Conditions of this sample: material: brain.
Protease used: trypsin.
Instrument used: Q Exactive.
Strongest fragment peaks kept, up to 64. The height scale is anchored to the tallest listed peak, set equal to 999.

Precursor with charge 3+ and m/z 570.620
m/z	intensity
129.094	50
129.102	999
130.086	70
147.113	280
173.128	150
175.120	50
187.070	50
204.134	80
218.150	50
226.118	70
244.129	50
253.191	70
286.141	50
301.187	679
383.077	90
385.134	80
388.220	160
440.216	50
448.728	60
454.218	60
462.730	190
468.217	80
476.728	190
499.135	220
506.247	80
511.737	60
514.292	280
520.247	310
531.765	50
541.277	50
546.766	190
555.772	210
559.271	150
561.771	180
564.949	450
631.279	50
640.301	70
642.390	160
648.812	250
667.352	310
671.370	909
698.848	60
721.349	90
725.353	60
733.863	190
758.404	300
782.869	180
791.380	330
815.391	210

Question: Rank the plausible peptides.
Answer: KDAVTEGNHSPVSSPGK
Match probability: 0.99

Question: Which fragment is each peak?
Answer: y1-H2O 129.102; y1-NH3 130.086; y1 147.113; int. DA 187.070; y2 204.134; b2-H2O 226.118; b2 244.129; int. DAV 286.141; y3 301.187; y4 388.220; b9-NH3^2 468.217; b9^2 476.728; b10^2 520.247; precursor-NH3^3 564.949; y13-NH3^2 640.301; y13^2 648.812; y7 671.370; y15-NH3^2 725.353; y15^2 733.863; y8 758.404; y16-NH3^2 782.869; y16^2 791.380; b8 815.391

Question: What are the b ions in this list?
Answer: b2, b8, b9 and b10.

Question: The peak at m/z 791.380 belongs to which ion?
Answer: Peak m/z 791.380 -> y16^2: the last 16 residues (DAVTEGNHSPVSSPGK), charge 2+.

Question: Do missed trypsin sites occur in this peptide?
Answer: Yes: after K1 (1 in all).